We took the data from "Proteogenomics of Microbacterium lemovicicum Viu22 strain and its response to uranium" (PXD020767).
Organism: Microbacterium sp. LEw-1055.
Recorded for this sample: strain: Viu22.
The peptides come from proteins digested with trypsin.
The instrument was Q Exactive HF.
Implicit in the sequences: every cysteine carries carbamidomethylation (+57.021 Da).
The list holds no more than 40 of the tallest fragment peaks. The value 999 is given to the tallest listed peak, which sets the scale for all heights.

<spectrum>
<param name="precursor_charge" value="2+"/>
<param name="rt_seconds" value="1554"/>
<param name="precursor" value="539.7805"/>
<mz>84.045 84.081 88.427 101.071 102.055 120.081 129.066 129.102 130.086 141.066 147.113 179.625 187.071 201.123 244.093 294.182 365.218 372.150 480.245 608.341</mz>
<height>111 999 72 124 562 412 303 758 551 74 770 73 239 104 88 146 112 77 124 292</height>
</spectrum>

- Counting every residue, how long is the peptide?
  10 amino acid residues.

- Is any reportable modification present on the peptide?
  Negative.

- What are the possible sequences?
  - AGENVKDAFK - 0.99

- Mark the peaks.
  immonium K-NH3 (84.081) | y1+ (147.113) | y1-H2O+ (129.102) | immonium E (102.055) | y1-NH3+ (130.086) | immonium F (120.081) | b2+ (129.066) | y5+ (608.341) | internal-GE (187.071) | y2+ (294.182) | a2+ (101.071) | y4+ (480.245) | y3+ (365.218) | immonium E-H2O (84.045) | internal-EN (244.093) | b4+ (372.150)